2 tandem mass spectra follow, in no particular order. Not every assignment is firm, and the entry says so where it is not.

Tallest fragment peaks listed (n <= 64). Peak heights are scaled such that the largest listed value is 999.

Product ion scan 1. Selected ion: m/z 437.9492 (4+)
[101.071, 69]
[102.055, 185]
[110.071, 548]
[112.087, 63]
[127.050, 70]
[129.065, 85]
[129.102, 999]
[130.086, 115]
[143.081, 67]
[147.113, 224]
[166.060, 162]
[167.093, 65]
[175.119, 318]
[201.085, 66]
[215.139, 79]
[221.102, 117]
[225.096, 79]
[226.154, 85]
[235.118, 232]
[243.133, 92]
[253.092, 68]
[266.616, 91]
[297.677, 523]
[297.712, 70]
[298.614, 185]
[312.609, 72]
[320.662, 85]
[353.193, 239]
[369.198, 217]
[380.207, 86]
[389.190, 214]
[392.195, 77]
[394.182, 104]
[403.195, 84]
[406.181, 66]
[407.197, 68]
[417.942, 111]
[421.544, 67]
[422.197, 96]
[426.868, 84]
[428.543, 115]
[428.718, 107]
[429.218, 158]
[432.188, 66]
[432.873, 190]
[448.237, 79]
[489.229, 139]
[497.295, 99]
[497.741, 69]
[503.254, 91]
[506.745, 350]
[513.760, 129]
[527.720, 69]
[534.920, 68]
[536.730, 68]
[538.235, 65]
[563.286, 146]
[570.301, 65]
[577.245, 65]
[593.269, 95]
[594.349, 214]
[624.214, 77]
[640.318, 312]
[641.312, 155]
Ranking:
  M(ox)HDSHLSSDEPKH(cam)R [moderate]
  MH(ox)DSHLSSDEPKH(cam)R [very weak]
  MHDSH(ox)LSSDEPKH(cam)R [very weak]
Interpreted peaks for the leading candidate:
[101.071, 69] <?>
[102.055, 185] <imm(E)>
[110.071, 548] <imm(H)>
[112.087, 63] <imm(R-NH3)>
[127.050, 70] <?>
[129.065, 85] <?>
[129.102, 999] <?>
[130.086, 115] <?>
[143.081, 67] <?>
[147.113, 224] <?>
[166.060, 162] <?>
[167.093, 65] <?>
[175.119, 318] <y1>
[201.085, 66] <?>
[215.139, 79] <?>
[221.102, 117] <b2-CH4SO>
[225.096, 79] <?>
[226.154, 85] <?>
[235.118, 232] <?>
[243.133, 92] <?>
[253.092, 68] <?>
[266.616, 91] <?>
[297.677, 523] <y4^2>
[297.712, 70] <?>
[298.614, 185] <?>
[312.609, 72] <b5^2>
[320.662, 85] <?>
[353.193, 239] <y5-H2O^2>
[369.198, 217] <y2>
[380.207, 86] <?>
[389.190, 214] <?>
[392.195, 77] <?>
[394.182, 104] <?>
[403.195, 84] <?>
[406.181, 66] <?>
[407.197, 68] <?>
[417.942, 111] <?>
[421.544, 67] <y10^3>
[422.197, 96] <?>
[426.868, 84] <?>
[428.543, 115] <?>
[428.718, 107] <?>
[429.218, 158] <?>
[432.188, 66] <?>
[432.873, 190] <?>
[448.237, 79] <?>
[489.229, 139] <?>
[497.295, 99] <y3>
[497.741, 69] <y8-H2O^2>
[503.254, 91] <?>
[506.745, 350] <y8^2>
[513.760, 129] <?>
[527.720, 69] <?>
[534.920, 68] <?>
[536.730, 68] <?>
[538.235, 65] <?>
[563.286, 146] <y9^2>
[570.301, 65] <?>
[577.245, 65] <?>
[593.269, 95] <?>
[594.349, 214] <y4>
[624.214, 77] <b5>
[640.318, 312] <?>
[641.312, 155] <?>

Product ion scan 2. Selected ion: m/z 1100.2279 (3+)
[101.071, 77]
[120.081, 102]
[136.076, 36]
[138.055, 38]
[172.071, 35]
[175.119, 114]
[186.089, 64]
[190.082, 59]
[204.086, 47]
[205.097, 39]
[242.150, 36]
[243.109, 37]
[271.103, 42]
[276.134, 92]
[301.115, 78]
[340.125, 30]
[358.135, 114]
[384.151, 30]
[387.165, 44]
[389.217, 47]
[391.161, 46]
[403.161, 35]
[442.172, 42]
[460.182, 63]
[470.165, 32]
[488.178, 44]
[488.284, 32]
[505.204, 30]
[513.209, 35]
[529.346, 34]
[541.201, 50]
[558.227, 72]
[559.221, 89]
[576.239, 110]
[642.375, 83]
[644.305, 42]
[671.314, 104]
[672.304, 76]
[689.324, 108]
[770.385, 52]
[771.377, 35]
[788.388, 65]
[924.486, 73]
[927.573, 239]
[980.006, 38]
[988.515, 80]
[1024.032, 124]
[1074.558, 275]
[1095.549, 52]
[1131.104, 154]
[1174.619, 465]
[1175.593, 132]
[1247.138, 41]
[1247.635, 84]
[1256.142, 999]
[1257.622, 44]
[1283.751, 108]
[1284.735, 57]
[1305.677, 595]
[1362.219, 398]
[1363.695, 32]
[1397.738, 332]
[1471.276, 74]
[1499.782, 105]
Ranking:
  N(deam)GQGFALVYSITAQSTFNDLQDLREQILR [moderate]
  NGQ(deam)GFALVYSITAQSTFNDLQDLREQILR [very weak]
Interpreted peaks for the leading candidate:
[101.071, 77] <imm(Q)>
[120.081, 102] <imm(F)>
[136.076, 36] <imm(Y)>
[138.055, 38] <?>
[172.071, 35] <?>
[175.119, 114] <y1>
[186.089, 64] <internal GQ>
[190.082, 59] <?>
[204.086, 47] <?>
[205.097, 39] <internal GF>
[242.150, 36] <internal LQ>
[243.109, 37] <internal GQG>
[271.103, 42] <?>
[276.134, 92] <internal GFA>
[301.115, 78] <b3>
[340.125, 30] <b4-H2O>
[358.135, 114] <b4>
[384.151, 30] <?>
[387.165, 44] <?>
[389.217, 47] <internal GFAL>
[391.161, 46] <?>
[403.161, 35] <?>
[442.172, 42] <?>
[460.182, 63] <?>
[470.165, 32] <?>
[488.178, 44] <b5-NH3>
[488.284, 32] <?>
[505.204, 30] <b5>
[513.209, 35] <?>
[529.346, 34] <y4>
[541.201, 50] <?>
[558.227, 72] <b6-H2O>
[559.221, 89] <b6-NH3>
[576.239, 110] <b6>
[642.375, 83] <y10^2>
[644.305, 42] <?>
[671.314, 104] <b7-H2O>
[672.304, 76] <b7-NH3>
[689.324, 108] <b7>
[770.385, 52] <b8-H2O>
[771.377, 35] <b8-NH3>
[788.388, 65] <b8>
[924.486, 73] <y15^2>
[927.573, 239] <y7>
[980.006, 38] <y16-NH3^2>
[988.515, 80] <y16^2>
[1024.032, 124] <y17^2>
[1074.558, 275] <y18^2>
[1095.549, 52] <?>
[1131.104, 154] <y19^2>
[1174.619, 465] <y20^2>
[1175.593, 132] <?>
[1247.138, 41] <y21-H2O^2>
[1247.635, 84] <y21-NH3^2>
[1256.142, 999] <y21^2>
[1257.622, 44] <?>
[1283.751, 108] <y10>
[1284.735, 57] <?>
[1305.677, 595] <y22^2>
[1362.219, 398] <y23^2>
[1363.695, 32] <?>
[1397.738, 332] <y24^2>
[1471.276, 74] <y25^2>
[1499.782, 105] <y26^2>

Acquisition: Organism of origin: Mus musculus. Digestion enzyme: trypsin.